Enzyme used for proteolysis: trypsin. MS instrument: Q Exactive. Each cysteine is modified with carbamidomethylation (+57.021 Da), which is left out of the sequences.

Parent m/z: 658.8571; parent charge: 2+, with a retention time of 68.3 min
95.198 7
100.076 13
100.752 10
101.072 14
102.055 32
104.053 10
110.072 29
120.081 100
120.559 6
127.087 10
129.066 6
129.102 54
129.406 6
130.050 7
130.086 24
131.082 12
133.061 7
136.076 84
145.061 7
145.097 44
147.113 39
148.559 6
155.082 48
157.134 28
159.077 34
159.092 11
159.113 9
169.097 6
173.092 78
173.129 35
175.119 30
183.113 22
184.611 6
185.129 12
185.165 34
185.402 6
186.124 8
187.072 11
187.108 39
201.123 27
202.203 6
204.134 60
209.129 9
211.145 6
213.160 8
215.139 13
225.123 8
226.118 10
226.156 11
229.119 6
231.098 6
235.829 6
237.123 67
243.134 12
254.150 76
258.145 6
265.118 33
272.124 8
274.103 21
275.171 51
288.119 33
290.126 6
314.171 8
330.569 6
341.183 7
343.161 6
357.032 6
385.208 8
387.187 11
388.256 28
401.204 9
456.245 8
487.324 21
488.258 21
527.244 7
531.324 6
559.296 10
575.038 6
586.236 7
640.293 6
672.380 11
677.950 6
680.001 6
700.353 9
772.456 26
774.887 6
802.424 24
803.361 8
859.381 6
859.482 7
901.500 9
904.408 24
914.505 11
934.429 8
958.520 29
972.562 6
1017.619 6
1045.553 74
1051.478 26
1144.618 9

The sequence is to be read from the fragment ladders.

The precursor m/z of 658.8571 at charge 2+ translates to a neutral mass of 1315.700 Da.

y series, read from the C-terminus, starting from water plus a proton (19.018):
y1 147.113: +128.095 = K
y2 204.134: +57.021 = G
y3 275.171: +71.037 = A
y4 388.256: +113.085 = L/I
y5 487.324: +99.068 = V
y? 772.456: +285.132 = a gap that could be E + R, or V + W
y? 901.500: +129.044 = E
y? 958.520: +57.020 = G
y? 1045.553: +87.033 = S
y? 1144.618: +99.065 = V
What remains between the final y ion and the whole peptide (MH+)? 172.09 = a gap that could be A + T

Combined: <gap 172.09>VSGE<gap 285.132>VLAGK. These steps give only the mass of each gap. Mass does not tell L from I, so L stands for either.

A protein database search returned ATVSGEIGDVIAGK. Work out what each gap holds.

AT weighs 172.085, for the gap of 172.09.
IGD weighs 285.132, for the gap of 285.132.
Peptide mass: 1315.698 Da (calculated).

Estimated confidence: 0.99
Fragment matches:
  147.113 y1 +K
  204.134 y2 +G
  275.171 y3 +A
  388.256 y4 +I
  487.324 y5 +V
  772.456 y8 +IGD
  901.500 y9 +E
  958.520 y10 +G
  1045.553 y11 +S
  1144.618 y12 +V
  173.092 b2 +AT
  129.102 y1-H2O
  130.086 y1-NH3
  186.124 y2-H2O
  187.108 y2-NH3
  258.145 y3-NH3
  155.082 b2-H2O
  254.150 b3-H2O
  341.183 b4-H2O
  527.244 b6-H2O
  145.097 a2
  272.124 int GDV
  274.103 int SGE
  385.208 int IGDV
  387.187 int SGEI
  102.055 Imm-E